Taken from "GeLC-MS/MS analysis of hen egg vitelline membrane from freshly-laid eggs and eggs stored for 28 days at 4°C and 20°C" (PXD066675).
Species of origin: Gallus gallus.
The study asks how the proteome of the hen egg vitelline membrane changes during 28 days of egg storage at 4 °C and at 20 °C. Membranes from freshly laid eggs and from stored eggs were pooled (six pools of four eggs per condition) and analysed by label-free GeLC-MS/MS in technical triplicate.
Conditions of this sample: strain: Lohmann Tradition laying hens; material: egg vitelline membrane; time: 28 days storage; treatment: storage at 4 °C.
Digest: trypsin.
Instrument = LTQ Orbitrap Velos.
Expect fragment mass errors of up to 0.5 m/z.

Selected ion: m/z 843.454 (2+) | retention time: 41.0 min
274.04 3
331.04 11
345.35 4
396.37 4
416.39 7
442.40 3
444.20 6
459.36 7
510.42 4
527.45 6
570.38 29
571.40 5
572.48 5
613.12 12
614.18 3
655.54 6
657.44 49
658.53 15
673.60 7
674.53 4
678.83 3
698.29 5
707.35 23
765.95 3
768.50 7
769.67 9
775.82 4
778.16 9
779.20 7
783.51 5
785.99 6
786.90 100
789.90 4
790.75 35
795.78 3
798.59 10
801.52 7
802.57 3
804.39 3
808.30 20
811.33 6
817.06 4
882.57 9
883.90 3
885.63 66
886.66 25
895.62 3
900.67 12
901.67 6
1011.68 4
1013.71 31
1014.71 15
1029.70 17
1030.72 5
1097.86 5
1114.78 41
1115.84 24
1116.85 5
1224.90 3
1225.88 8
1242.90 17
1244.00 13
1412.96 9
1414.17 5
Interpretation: IC[+57.0215]GLQTKVESPQGLR
Estimated confidence: secure, 99%
Other candidates: none found
Formula: C71H124N22O23S; Theoretical neutral mass: 1684.8930 Da; Matched intensity: 75%; From protein: Vitelline membrane outer layer protein 1 (VMO1, P41366); Location: 155-169; Protein's organism: Gallus gallus; Precursor neutral mass: 1684.893 Da
Identified fragments:
345.35,y3 +GLR
570.38,y5 +PQ
657.44,y6 +S
885.63,y8 +VE
1013.71,y9 +K
1114.78,y10 +T
1242.90,y11 +Q
1412.96,y13 +GL
707.35,y13^2
786.90,y14^2 +C[+57.0215]
572.48,b5
673.60,b6 +T
801.52,b7 +K
900.67,b8 +V
1029.70,b9 +E
768.50,y7-H2O
1224.90,y11-H2O
1225.88,y11-NH3
613.12,y11-H2O^2
778.16,y14-H2O^2
655.54,b6-H2O
783.51,b7-H2O
882.57,b8-H2O
1011.68,b9-H2O
416.39,a4
571.40,y5 13C
658.53,y6 13C
802.57,b7 13C
886.66,y8 13C
901.67,b8 13C
1014.71,y9 13C
1030.72,b9 13C
1115.84,y10 13C
1244.00,y11 13C